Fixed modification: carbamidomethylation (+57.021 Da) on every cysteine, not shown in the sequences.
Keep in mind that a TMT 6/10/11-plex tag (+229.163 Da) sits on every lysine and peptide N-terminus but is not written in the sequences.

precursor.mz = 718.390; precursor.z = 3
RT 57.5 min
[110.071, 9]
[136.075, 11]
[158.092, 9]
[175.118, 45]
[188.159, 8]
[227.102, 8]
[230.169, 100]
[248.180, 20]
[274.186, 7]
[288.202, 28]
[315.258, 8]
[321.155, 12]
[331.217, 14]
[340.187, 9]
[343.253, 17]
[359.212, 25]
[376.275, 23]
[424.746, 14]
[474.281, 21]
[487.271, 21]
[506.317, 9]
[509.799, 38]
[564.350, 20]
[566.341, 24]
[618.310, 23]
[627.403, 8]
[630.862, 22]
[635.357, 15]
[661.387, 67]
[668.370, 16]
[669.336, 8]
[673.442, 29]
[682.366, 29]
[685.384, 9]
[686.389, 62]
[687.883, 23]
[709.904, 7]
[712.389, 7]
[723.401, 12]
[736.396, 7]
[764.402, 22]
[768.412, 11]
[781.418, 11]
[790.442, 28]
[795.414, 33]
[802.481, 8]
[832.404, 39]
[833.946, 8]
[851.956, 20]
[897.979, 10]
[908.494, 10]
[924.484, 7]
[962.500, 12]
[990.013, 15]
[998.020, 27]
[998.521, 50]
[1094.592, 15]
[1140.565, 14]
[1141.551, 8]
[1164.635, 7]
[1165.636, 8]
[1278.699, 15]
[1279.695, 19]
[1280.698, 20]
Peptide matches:
* EQMVDSSKPELLYR (confidence 90%)
Monoisotopic mass: 2152.1604 Da; Matched intensity: 43%; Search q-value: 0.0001; Measured neutral mass: 2152.148 Da
Fragment assignments: cleaved tag (230.169); y9^2 (661.387); y1 (175.118); b5 (832.404); b10^2 (795.414); b8^2 (682.366); y6 (790.442); b1 (359.212); b3 (618.310); b2 (487.271); y4 (564.350); b11^2 (851.956); a1 (331.217); y2-17 (321.155); immonium Y (136.075); b12^2 (908.494); y13^2 (897.979); int PEL (340.187); y1-17 (158.092); y12^2 (833.946); precursor-18^3 (712.389)

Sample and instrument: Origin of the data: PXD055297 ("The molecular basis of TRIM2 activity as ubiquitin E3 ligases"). The study covers Homo sapiens and Mus musculus. Conditions of this sample: method: TMT isobaric labelling, high pH reversed-phase fractionation, nanoLC-MS/MS DDA; fraction: fraction 11. Digestion protease: trypsin. Dissociation method: HCD.